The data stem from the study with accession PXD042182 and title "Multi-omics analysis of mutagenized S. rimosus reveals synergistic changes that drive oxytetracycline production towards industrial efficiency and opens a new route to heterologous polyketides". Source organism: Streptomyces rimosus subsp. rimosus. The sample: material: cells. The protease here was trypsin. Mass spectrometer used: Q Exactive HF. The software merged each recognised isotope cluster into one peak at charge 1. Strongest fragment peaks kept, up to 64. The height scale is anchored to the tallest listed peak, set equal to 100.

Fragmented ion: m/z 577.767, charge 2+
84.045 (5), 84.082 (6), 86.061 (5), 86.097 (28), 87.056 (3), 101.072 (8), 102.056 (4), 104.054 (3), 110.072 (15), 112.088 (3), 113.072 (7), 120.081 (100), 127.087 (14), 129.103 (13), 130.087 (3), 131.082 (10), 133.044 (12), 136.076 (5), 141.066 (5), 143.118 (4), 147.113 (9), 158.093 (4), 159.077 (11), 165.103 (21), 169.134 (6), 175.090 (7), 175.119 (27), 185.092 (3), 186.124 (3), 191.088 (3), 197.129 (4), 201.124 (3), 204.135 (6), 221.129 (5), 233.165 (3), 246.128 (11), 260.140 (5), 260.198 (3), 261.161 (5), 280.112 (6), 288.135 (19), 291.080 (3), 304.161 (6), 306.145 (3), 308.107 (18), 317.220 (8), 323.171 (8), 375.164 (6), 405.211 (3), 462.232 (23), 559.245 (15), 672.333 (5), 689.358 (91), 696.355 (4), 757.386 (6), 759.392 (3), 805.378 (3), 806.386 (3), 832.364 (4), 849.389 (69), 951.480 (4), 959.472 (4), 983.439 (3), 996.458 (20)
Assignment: GTFC[Carbamidomethyl]INGTER
Chance of being right: 0.99
Lower-ranked matches: none
Modified residues: carbamidomethylation on C4; Backbone bonds with an ion: 7 of 9; Taxon: Streptomyces rimosus; Order taken from the database: G1-T2, I5-N6
Peak assignments: 175.119 y1 +R | 304.161 y2 +E | 405.211 y3 +T | 462.232 y4 +G | 689.358 y6 +IN | 849.389 y7 +C[Carbamidomethyl] | 996.458 y8 +F | 159.077 b2 +GT | 306.145 b3 +F | 158.093 y1-NH3 | 559.245 y5-NH3 | 672.333 y6-NH3 | 832.364 y7-NH3 | 141.066 b2-H2O | 288.135 b3-H2O | 131.082 a2 | 280.112 internal-FC[Carbamidomethyl]-CO | 308.107 internal-FC[Carbamidomethyl] | 84.045 imm(E-H2O) | 86.097 imm(L/I) | 87.056 imm(N) | 102.056 imm(E) | 112.088 imm(R-NH3) | 120.081 imm(F) | 133.044 imm(C(cam))